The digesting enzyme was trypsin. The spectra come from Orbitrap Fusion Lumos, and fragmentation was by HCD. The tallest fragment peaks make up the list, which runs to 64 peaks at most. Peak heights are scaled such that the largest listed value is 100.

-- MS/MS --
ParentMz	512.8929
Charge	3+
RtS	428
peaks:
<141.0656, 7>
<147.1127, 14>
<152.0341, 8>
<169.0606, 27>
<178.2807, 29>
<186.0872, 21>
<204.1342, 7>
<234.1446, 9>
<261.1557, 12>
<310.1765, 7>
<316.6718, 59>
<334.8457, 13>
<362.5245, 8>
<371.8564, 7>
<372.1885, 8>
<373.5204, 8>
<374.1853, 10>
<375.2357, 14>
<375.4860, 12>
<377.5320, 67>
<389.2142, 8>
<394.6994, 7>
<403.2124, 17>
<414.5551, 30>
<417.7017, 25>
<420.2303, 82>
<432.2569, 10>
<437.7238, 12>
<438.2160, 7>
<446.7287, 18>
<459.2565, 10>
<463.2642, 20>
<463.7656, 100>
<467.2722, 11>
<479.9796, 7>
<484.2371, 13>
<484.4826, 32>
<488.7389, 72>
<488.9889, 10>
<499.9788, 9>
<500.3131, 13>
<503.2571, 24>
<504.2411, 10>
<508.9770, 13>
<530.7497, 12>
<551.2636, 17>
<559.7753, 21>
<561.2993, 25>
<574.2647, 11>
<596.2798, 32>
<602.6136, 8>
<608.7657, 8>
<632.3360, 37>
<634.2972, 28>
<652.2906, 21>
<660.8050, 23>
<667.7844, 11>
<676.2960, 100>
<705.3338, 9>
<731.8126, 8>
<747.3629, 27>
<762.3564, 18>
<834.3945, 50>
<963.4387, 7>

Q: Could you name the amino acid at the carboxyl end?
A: Residue: lysine (K).

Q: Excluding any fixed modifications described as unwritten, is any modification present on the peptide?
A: Yes, the peptide has carbamidomethylation on C3.

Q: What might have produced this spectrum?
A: GQC[Carbamidomethyl]GRDTGAMNQGGK
ID confidence: 99%

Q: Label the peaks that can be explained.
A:
147.1127 → y(1)
204.1342 → y(2)
261.1557 → y(3)
389.2142 → y(4)
503.2571 → y(5)
634.2972 → y(6)
705.3338 → y(7)
762.3564 → y(8)
596.2798 → y(12)++
676.2960 → y(13)++
186.0872 → b(2)
372.1885 → y(4)-NH3
667.7844 → y(13)-NH3++
731.8126 → y(14)-NH3++
169.0606 → b(2)-NH3

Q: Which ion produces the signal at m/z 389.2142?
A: Peak at m/z 389.2142, assigned y(4): the last 4 residues (QGGK), charge 1+.

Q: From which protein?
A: E3 ubiquitin-protein ligase MYCBP2 (MYCBP2, O75592, Homo sapiens), residues 711 to 725; the same sequence is also encoded elsewhere (other genes: 1).